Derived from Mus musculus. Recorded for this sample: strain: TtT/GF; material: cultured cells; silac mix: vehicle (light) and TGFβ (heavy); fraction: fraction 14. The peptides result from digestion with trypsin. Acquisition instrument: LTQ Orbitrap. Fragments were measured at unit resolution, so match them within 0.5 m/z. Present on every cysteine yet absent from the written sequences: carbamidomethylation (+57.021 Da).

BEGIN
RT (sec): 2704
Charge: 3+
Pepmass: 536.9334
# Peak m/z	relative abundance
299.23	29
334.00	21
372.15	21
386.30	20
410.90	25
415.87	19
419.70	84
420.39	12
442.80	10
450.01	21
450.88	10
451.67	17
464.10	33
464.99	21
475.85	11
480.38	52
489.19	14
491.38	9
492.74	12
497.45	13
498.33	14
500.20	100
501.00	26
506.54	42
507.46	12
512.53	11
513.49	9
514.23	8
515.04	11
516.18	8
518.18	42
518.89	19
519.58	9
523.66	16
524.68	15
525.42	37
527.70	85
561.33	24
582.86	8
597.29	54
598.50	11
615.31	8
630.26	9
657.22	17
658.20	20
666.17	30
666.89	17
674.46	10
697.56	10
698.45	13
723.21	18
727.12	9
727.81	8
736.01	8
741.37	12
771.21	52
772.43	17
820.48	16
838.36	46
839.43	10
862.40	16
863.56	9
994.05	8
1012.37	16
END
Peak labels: {"y4+": 500.20, "y5+": 597.29, "y5++": 299.23, "y7+": 741.37, "y8+": 838.36, "y8++": 419.70, "b5+": 658.20, "b6+": 771.21, "b6++": 386.30, "b9+": 1012.37, "b9++": 506.54, "y4+ isotope": 501.00, "y8+ isotope": 839.43}
Candidate: YNDQHIPGSPFTAR[Label:13C(6)]
P(correct): 0.99
Modifications: a heavy SILAC label on R14; Elemental formula: C65[13C]6H103N21O22; Precursor error: -0.3 ppm; Explained intensity: 37%; Protein: Filamin-A (Flna, Q8BTM8); Position in protein: 1938-1951; Precursor neutral mass: 1607.778 Da